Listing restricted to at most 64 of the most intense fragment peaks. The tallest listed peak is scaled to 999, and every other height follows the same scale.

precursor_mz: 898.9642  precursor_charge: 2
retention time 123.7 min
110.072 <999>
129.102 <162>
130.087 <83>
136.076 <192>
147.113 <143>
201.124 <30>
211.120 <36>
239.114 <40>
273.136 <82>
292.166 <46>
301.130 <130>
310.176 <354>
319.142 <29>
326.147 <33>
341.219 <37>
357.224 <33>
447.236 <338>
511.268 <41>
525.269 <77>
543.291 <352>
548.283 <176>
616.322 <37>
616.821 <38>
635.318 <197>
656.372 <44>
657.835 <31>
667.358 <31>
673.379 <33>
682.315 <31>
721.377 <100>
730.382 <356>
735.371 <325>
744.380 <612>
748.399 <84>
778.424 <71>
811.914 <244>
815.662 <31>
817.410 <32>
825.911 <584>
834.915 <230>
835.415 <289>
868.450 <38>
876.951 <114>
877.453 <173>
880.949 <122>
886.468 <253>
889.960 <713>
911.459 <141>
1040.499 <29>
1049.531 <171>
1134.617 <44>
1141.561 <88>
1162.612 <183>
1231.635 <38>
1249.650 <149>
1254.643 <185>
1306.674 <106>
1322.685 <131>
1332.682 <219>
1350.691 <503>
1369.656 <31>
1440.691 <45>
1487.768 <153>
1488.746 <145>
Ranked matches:
1. LSRADLTEYLSTHYK 0.99
Mods: none; Molecular formula: C80H125N21O26; Monoisotopic mass: 1795.9105 Da; Explained intensity: 81%; Taxon: Homo sapiens; Order taken from the database: L1-S2
Fragment annotation:
110.07  imm H
889.96  precursor-H2O++
744.38  b13++
825.91  b14++
1350.69  b12+
730.38  y6-H2O+
310.18  y2+
543.29  b5+
447.24  y3+
735.37  b13-H2O++
886.47  b8+
1332.68  b12-H2O+
635.32  y5+
136.08  imm Y
1254.64  y10+
1162.61  b10+
548.28  y4+
1049.53  b9+
129.10  y1-H2O+
1487.77  b13+
1249.65  b11+
147.11  y1+
911.46  y7+
301.13  internal-HY
1141.56  y9+
748.40  y6+
130.09  y1-NH3+
273.14  internal-HY-CO
525.27  b9++
292.17  y2-H2O+
1440.69  y12+
1134.62  a10+
656.37  b6+
239.11  internal-TH
616.82  b11-NH3++
868.45  b8-H2O+
1231.64  b11-H2O+
616.32  b11-H2O++
211.12  internal-TH-CO
326.15  internal-STH
357.22  b3+
817.41  b14-NH3++
1369.66  y11+
201.12  b2+
1040.50  y8+

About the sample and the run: This one is from Homo sapiens. Conditions of this sample: method: Q Exactive, LC-MS/MS. Protein cleavage by trypsin. For these spectra the fragmentation method was HCD.